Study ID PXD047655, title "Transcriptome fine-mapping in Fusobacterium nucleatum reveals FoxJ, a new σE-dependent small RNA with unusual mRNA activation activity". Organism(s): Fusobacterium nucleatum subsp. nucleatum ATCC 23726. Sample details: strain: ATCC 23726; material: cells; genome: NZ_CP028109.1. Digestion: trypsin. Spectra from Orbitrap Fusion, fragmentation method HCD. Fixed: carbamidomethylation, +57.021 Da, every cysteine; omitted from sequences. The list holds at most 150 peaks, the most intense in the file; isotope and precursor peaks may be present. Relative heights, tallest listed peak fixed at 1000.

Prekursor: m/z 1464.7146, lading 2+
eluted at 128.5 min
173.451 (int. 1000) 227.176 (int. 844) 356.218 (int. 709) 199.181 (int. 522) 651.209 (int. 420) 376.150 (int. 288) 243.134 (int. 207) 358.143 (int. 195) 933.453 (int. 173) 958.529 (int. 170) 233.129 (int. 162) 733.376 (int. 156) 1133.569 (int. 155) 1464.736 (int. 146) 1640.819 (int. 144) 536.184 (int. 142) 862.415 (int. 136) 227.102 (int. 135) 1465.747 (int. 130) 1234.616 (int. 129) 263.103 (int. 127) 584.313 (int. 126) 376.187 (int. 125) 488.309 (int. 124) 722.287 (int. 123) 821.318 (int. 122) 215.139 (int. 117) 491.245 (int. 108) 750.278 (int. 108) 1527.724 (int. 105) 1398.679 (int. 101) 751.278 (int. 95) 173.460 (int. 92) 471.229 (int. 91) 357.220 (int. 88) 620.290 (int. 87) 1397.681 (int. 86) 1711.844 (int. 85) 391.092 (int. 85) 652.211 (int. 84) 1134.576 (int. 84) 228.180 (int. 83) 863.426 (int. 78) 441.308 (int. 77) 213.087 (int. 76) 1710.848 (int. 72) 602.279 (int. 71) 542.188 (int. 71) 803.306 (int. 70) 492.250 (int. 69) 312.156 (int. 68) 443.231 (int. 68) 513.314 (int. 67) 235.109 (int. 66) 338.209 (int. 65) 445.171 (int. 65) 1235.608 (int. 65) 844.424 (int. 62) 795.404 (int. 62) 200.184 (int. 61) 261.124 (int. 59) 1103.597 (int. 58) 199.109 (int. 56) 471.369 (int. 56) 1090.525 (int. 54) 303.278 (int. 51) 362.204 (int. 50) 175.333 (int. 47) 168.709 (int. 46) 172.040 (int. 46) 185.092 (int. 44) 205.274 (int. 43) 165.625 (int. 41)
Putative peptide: ILEIPYDCDVALEYTSLAELEENTK
Match confidence: near certain
Mods: only the fixed ones | Chemical formula: C129H202N28O47S | Calculated monoisotopic mass: 2927.3998 Da | Error: +5.1 ppm | Explained intensity: 52% | Precursor neutral mass: 2927.415 Da | Order taken from the database: I4-V10, A11-E13, S16-L17, N23-K25
Explained peaks: 362.204 -> y3 | 491.245 -> y4 | 620.290 -> y5 | 733.376 -> y6 | 862.415 -> y7 | 933.453 -> y8 | 1133.569 -> y10 | 1234.616 -> y11 | 1397.681 -> y12 | 1710.848 -> y15 | 227.176 -> b2 | 356.218 -> b3 | 602.279 -> y5-H2O | 338.209 -> b3-H2O | 199.181 -> a2 | 376.150 -> int PYD | 391.092 -> int DCD | 536.184 -> int PYDC | 651.209 -> int PYDCD | 750.278 -> int PYDCDV | 200.184 -> a2 isotope | 228.180 -> b2 isotope | 357.220 -> b3 isotope | 492.250 -> y4 isotope | 652.211 -> int PYDCD isotope | 751.278 -> int PYDCDV isotope | 863.426 -> y7 isotope | 1134.576 -> y10 isotope | 1398.679 -> y12 isotope | 1711.844 -> y15 isotope